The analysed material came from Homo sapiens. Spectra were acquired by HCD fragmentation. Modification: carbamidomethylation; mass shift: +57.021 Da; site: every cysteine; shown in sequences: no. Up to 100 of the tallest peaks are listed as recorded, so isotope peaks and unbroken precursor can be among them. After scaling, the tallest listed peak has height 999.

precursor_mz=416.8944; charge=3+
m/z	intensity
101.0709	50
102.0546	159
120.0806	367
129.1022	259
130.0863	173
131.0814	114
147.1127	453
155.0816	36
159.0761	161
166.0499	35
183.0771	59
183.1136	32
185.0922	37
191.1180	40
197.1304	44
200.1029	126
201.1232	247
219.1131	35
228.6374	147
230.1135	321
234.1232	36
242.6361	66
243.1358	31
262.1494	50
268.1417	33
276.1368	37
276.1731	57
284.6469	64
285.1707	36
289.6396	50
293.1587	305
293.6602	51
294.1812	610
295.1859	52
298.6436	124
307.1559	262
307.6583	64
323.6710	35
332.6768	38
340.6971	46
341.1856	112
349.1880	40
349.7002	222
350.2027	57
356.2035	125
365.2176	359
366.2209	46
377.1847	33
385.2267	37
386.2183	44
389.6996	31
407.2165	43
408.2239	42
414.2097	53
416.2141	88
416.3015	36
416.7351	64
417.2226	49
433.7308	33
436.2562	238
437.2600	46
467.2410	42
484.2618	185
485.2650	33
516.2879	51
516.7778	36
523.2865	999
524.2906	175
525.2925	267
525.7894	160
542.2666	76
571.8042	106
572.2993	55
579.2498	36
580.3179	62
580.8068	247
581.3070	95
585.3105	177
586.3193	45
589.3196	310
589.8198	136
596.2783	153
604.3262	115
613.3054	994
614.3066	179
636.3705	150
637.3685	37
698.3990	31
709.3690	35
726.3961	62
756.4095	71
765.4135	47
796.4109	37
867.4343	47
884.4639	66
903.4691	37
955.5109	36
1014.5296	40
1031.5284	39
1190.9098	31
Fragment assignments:
  101.07 immonium Q
  102.05 immonium E
  120.08 immonium F
  129.10 y1-H2O
  130.09 y1-NH3
  131.08 internal-SA-CO
  147.11 y1
  159.08 internal-SA
  183.08 b2-NH3
  183.11 y3++
  191.12 internal-AF-CO
  200.10 b2
  201.12 internal-IS
  219.11 internal-AF
  230.11 internal-SAA
  234.12 b4-NH3++
  242.64 b4++
  243.14 internal-EI
  262.15 y5++
  276.17 y2-H2O
  294.18 y2
  295.19 y2 isotope
  298.64 b5-NH3++
  307.16 b5++
  307.66 b5++ isotope
  356.20 b3
  365.22 y3
  366.22 y3 isotope
  377.18 internal-SAAF
  407.22 b7++
  414.21 internal-RQE
  433.73 b8-H2O++
  436.26 y4
  437.26 y4 isotope
  467.24 b4-NH3
  484.26 b4
  485.27 b4 isotope
  516.29 y9-H2O++
  516.78 y9-NH3++
  523.29 y5
  524.29 y5 isotope
  525.29 y9++
  525.79 y9++ isotope
  542.27 internal-QRQE
  580.32 y10-H2O++
  580.81 y10-NH3++
  581.31 y10-NH3++ isotope
  585.31 a5
  586.32 a5 isotope
  589.32 y10++
  589.82 y10++ isotope
  596.28 b5-NH3
  613.31 b5
  614.31 b5 isotope
  636.37 y6
  637.37 y6 isotope
  698.40 a6
  709.37 b6-NH3
  726.40 b6
  765.41 y7
  867.43 b8-NH3
  884.46 b8
Hits:
1. AQRQEISAAFK (99%)
Modified residues: none
Share of listed intensity explained: 80%
Bond coverage: 10 of 10
Source protein: Annexin A5 (ANXA5, P08758)
Location: 48-58
Taxon: Homo sapiens
Observed mass: 1247.661 Da
Stretches of unproven order: none